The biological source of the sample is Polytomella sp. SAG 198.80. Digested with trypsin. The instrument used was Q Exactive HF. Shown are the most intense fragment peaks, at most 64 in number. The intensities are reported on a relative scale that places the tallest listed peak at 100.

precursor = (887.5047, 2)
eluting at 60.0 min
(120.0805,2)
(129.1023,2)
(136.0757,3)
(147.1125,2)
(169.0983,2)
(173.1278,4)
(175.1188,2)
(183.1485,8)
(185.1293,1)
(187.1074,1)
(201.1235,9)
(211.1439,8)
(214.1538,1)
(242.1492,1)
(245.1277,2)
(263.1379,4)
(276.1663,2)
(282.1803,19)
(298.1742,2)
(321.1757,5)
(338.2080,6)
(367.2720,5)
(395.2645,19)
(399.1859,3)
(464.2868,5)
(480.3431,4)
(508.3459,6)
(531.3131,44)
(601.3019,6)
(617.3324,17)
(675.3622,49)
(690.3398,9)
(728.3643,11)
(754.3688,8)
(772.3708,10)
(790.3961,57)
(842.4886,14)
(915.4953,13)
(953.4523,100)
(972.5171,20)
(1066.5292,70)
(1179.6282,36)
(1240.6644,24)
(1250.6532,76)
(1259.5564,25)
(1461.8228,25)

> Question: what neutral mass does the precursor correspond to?
1772.995 Da = 2 × (m/z − 1.00728).

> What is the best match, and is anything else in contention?
SLLPIALLYN(deam)GSPLSSK, firm

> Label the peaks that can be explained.
147.1125 y1
321.1757 y3
531.3131 y5
675.3622 y7
790.3961 y8
953.4523 y9
1066.5292 y10
1179.6282 y11
1250.6532 y12
201.1235 b2
129.1023 y1-H2O
772.3708 y8-H2O
617.3324 y12-NH3++
173.1278 a2
183.1485 int LP-CO
185.1293 int IA
211.1439 int LP
282.1803 int PIA
298.1742 int SPL
395.2645 int LPIA
508.3459 int PIALL
136.0757 immonium Y

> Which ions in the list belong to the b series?
b2.